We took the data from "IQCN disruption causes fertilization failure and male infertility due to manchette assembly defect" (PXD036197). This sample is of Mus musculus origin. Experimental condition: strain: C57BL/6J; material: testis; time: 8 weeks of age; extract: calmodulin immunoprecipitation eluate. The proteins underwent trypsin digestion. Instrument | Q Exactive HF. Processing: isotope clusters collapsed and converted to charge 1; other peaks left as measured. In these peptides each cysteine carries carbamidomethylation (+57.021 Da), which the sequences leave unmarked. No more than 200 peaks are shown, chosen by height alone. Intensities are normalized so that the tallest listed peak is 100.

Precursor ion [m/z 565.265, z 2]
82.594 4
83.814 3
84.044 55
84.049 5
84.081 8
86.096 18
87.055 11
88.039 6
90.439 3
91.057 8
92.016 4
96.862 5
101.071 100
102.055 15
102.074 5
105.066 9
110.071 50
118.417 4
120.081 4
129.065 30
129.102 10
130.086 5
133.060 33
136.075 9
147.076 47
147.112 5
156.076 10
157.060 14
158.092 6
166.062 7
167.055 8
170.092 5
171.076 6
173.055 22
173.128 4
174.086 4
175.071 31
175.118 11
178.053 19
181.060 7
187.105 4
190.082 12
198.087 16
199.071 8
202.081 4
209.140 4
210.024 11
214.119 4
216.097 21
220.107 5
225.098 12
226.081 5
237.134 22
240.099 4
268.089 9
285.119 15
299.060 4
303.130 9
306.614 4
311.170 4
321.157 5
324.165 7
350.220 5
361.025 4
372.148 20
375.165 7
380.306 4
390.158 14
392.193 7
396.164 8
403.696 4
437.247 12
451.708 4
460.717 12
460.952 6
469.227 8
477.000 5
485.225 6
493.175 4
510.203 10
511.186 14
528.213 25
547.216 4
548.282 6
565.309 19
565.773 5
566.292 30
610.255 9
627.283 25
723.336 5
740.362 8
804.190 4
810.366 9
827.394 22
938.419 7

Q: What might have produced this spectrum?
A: SSQSIVHSNGN
Assignment confidence: 85%
Competing matches: SSQSLVHSNGN (prob. 15%)

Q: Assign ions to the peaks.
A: 84.044 = imm. Q-NH3, 86.096 = imm. L/I, 87.055 = imm. N, 101.071 = imm. Q, 102.074 = imm. Q M+1, 110.071 = imm. H, 133.060 = y1, 147.076 = a2, 157.060 = b2-H2O, 173.055 = y2-NH3, 175.071 = b2, 190.082 = y2, 285.119 = b3-H2O, 303.130 = b3, 324.165 = VHS internal, 350.220 = IVH internal, 372.148 = b4-H2O, 390.158 = b4, 396.164 = HSNG internal, 437.247 = SIVH internal, 469.227 = y9-H2O++, 485.225 = b5-H2O, 510.203 = y5-H2O, 511.186 = y5-NH3, 528.213 = y5, 610.255 = y6-NH3, 627.283 = y6, 723.336 = y7-NH3, 740.362 = y7, 810.366 = y8-NH3, 827.394 = y8, 938.419 = y9-NH3

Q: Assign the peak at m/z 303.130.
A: At m/z 303.130 the ion is b3, which denotes the first 3 residues (SSQ), charge 1+.

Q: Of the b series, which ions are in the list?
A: b2, b3 and b4.

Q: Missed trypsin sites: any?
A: Missed cleavages: none.